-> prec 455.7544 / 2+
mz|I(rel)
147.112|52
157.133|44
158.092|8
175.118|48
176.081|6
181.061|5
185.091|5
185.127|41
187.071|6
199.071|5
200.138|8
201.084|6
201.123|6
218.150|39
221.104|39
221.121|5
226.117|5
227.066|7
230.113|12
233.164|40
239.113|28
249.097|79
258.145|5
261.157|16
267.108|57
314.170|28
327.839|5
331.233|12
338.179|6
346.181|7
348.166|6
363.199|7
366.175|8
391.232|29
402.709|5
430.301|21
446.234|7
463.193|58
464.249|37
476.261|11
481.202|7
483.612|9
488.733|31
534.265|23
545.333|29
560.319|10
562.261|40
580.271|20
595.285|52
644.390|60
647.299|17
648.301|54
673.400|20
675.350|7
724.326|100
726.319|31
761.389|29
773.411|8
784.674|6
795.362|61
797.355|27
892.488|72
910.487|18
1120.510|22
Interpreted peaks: [(147.112, "y1 +K"), (218.150, "y2 +A"), (331.233, "y3 +I"), (430.301, "y4 +V"), (545.333, "y5 +D"), (644.390, "y6 +V"), (391.232, "y7^2+ +H"), (267.108, "b2 +EH"), (366.175, "b3 +V"), (481.202, "b4 +D"), (580.271, "b5 +V"), (200.138, "y2-H2O"), (201.123, "y2-NH3"), (249.097, "b2-H2O"), (348.166, "b3-H2O"), (463.193, "b4-H2O"), (562.261, "b5-H2O"), (675.350, "b6-H2O"), (239.113, "a2"), (338.179, "a3"), (314.170, "internal VDV")]
What it could be:
1. EHVDVIAK (prob. 0.99)
PTMs: none | Formula: C40H67N11O13 | Mass error: +2.5 ppm | Protein match: Protein RRP5 homolog (PDCD11, Q14690)

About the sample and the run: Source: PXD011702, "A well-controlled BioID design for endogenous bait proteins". Material from Homo sapiens was analysed. Digestion enzyme: trypsin. The instrument was Q Exactive. These are deconvoluted peaks, so an ion of higher charge, the precursor included, can appear at its 1+ m/z.